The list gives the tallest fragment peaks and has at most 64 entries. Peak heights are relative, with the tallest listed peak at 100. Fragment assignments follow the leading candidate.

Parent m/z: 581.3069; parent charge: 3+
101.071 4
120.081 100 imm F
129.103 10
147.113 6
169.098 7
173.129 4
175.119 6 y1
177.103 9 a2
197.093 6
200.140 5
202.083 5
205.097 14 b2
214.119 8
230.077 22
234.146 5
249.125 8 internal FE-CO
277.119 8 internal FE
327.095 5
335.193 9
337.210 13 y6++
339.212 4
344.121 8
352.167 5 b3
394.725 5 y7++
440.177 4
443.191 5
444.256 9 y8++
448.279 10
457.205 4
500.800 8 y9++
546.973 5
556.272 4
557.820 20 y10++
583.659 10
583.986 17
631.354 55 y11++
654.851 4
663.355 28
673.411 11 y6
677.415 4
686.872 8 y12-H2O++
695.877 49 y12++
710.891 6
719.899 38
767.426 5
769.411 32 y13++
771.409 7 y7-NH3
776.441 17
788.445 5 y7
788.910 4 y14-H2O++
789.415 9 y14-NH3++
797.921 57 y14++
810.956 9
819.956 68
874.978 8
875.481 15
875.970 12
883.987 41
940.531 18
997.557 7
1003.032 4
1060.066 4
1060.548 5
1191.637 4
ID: FGFEFNLVDTAGIRR (secure, 99%)
Precursor mass error: +2.4 ppm
Bond coverage: 10 of 14
Protein match: GTPase Der (der, F0RBS3)
Protein positions: 219-233
Taxon: Cellulophaga lytica
Neutral mass: 1740.899 Da
Order not fixed by the main ion series: T10-R14
Probably co-isolated: VNDNLQSLISRFEETKLTSK, 4+, precursor 581.31. Ions: y1 147.113, b2 214.119, y2 234.146, y3 335.193, b4 443.191, y4 448.279, b5 556.272

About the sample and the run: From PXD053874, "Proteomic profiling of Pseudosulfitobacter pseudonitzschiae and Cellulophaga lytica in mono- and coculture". Species listed for the study: Cellulophaga lytica and Pseudosulfitobacter pseudonitzschiae. Sample details: material: cells from agar colonies; medium: RMAR agar (1.2% agar). Enzyme: trypsin. The spectra come from Orbitrap Exploris 480, and fragmentation was by HCD.